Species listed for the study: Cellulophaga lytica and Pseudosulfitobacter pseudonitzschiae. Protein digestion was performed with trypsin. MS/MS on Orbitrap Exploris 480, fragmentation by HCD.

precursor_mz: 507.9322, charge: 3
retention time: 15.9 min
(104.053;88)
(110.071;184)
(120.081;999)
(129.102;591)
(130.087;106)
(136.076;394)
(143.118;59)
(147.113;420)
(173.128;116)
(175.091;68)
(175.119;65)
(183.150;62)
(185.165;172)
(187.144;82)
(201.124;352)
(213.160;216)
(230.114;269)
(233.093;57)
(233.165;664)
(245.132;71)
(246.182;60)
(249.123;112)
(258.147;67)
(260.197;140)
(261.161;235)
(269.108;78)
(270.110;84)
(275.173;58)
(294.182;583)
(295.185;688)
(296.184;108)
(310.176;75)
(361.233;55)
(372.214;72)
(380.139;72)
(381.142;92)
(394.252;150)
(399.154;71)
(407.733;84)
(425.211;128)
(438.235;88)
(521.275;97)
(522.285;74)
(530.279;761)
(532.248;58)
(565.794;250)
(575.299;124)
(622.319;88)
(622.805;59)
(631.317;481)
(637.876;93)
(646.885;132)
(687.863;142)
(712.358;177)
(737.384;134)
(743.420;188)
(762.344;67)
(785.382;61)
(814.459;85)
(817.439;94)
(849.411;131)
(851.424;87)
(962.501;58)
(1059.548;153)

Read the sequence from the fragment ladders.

The 3+ precursor ion, m/z 507.9322, has neutral mass 1520.775 Da.

The y series is read from the C-terminus and starts from water plus a proton (19.018):
y1 147.113: +128.095 = K
y2 275.173: +128.060 = Q
y3 438.235: +163.062 = Y
y4 575.299: +137.064 = H
y5 712.358: +137.059 = H
y6 849.411: +137.053 = H
y7 962.501: +113.090 = L/I
y8 1059.548: +97.047 = P
Interval from the last y ion to the full peptide (MH+): 462.23 = an unread stretch

Combined: [gap 462.23]PLHHHYQK. These steps give only the mass of each gap. L is written for L/I.

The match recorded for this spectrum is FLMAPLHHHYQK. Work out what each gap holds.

FLMA accounts for the 462.23 gap (calc. 462.230).
Whole peptide: calculated 1520.771 Da, measured 1520.775.

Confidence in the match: secure, 99%
Annotation: 104.053 is imm(M); 110.071 is imm(H); 120.081 is imm(F); 129.102 is y(1)-H2O; 130.087 is y(1)-NH3; 136.076 is imm(Y); 147.113 is y(1); 233.165 is a(2); 245.132 is int LM; 258.147 is y(2)-NH3; 261.161 is b(2); 275.173 is y(2); 425.211 is y(6) 2+; 438.235 is y(3); 530.279 is y(8) 2+; 565.794 is y(9) 2+; 575.299 is y(4); 622.319 is int PLHHH; 622.805 is y(10)-NH3 2+; 631.317 is y(10) 2+; 687.863 is y(11) 2+; 712.358 is y(5); 785.382 is int PLHHHY; 849.411 is y(6); 962.501 is y(7); 1059.548 is y(8)